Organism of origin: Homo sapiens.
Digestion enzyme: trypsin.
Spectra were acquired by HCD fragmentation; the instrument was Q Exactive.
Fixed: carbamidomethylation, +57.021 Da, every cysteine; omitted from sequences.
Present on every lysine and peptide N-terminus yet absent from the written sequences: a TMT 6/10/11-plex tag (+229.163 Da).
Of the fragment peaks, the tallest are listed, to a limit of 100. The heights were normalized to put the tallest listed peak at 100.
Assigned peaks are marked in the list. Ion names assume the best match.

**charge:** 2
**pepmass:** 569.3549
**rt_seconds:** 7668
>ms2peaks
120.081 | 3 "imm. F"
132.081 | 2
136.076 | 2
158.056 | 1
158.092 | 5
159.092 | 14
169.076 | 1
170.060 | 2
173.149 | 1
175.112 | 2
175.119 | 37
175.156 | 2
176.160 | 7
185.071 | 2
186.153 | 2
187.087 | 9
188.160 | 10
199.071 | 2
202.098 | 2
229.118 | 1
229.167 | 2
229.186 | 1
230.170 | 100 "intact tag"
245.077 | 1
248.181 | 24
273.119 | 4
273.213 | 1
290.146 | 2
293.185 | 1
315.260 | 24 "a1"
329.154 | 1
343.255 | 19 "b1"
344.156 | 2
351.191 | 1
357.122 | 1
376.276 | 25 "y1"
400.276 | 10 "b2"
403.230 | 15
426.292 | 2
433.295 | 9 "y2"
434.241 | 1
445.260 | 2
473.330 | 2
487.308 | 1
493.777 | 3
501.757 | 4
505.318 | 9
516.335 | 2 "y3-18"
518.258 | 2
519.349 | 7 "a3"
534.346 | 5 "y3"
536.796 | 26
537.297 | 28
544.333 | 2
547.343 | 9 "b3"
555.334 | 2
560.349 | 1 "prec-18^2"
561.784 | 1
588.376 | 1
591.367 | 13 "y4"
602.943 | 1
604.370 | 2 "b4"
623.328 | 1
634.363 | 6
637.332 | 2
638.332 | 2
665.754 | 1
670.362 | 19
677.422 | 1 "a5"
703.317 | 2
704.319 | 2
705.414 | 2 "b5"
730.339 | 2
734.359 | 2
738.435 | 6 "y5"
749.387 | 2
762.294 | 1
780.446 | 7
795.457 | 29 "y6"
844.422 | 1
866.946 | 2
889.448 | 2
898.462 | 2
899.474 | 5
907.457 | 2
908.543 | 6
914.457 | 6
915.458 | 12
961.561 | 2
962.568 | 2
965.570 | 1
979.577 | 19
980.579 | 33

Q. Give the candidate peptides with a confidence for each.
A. IGFGTGK
Reliability: 0.99

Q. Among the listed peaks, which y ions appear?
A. y1, y2, y3, y4, y5 and y6.

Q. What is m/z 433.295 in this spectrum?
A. The peak at m/z 433.295 comes from y2, that is, the last 2 residues (GK), charge 1+.

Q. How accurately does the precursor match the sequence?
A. Expected m/z 569.3552; deviation -0.6 ppm.

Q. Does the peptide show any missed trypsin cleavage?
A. Missed sites: 0.